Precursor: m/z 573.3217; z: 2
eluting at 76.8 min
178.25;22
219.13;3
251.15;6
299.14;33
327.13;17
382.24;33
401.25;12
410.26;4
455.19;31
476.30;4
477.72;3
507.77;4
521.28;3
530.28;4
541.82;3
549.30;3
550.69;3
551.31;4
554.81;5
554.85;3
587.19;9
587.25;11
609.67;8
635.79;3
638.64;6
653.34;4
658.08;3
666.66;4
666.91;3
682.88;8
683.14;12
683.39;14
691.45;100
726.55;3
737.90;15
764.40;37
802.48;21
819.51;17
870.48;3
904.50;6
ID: YYQPLVHLL
Probability: 99%
Could also be: none found
Modifications: none | Chemical formula: C57H84N12O13 | Calculated mass: 1144.6281 Da | Share of listed intensity explained: 62% | Bond coverage: 4 of 8 | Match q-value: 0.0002 | Neutral mass: 1144.629 Da
Fragment annotation:
178.25;22 <none>
219.13;3 <none>
251.15;6 <int(HL)>
299.14;33 <a2>
327.13;17 <b2>
382.24;33 <y3>
401.25;12 <none>
410.26;4 <y7(2+)>
455.19;31 <b3>
476.30;4 <none>
477.72;3 <none>
507.77;4 <b8(2+)>
521.28;3 <none>
530.28;4 <none>
541.82;3 <none>
549.30;3 <none>
550.69;3 <none>
551.31;4 <none>
554.81;5 <none>
554.85;3 <none>
587.19;9 <none>
587.25;11 <none>
609.67;8 <none>
635.79;3 <none>
638.64;6 <none>
653.34;4 <none>
658.08;3 <none>
666.66;4 <none>
666.91;3 <none>
682.88;8 <none>
683.14;12 <none>
683.39;14 <none>
691.45;100 <y6>
726.55;3 <none>
737.90;15 <none>
764.40;37 <b6>
802.48;21 <y7-NH3>
819.51;17 <y7>
870.48;3 <none>
904.50;6 <none>

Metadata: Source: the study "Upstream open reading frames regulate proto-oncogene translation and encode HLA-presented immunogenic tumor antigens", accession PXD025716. The sample is from Homo sapiens. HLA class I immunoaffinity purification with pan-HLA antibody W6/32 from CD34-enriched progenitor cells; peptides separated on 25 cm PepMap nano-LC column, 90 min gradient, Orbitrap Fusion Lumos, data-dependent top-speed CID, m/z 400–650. Experimental condition: material: CD34-enriched hematopoietic progenitor cells from mobilized blood; clinical group: benign (no hematological malignancy); extract: HLA class I peptides (W6/32 immunoaffinity); method: nano-LC-MS/MS, Orbitrap Fusion Lumos, CID, positive. No protease step here; the peptides were measured undigested. How were the ions fragmented? By CID.